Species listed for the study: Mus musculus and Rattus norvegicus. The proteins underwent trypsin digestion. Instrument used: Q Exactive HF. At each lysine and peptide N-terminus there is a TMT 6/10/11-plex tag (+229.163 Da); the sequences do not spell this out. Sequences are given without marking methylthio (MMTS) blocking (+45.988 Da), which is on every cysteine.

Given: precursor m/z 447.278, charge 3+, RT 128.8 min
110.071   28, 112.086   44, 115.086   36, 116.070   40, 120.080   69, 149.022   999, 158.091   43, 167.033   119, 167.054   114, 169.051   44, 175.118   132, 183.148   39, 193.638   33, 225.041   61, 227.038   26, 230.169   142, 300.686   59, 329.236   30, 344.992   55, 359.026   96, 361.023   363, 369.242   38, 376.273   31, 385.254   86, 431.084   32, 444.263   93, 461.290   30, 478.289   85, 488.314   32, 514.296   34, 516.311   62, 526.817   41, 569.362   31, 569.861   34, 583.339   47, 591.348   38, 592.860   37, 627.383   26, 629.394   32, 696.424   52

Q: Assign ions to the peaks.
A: y1 (175.118), y3 (385.254), y4 (514.296), y5 (627.383), b1 (329.236), b2 (444.263), b3^2 (300.686), b6^2 (478.289), b7^2 (526.817), y1-NH3 (158.091), b3-NH3 (583.339), b4-NH3 (696.424), R-NH3 immonium (112.086), cleaved tag (230.169)

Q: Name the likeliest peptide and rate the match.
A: VDRLIEPLR
Estimated confidence: high

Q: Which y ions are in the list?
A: y1, y3, y4 and y5.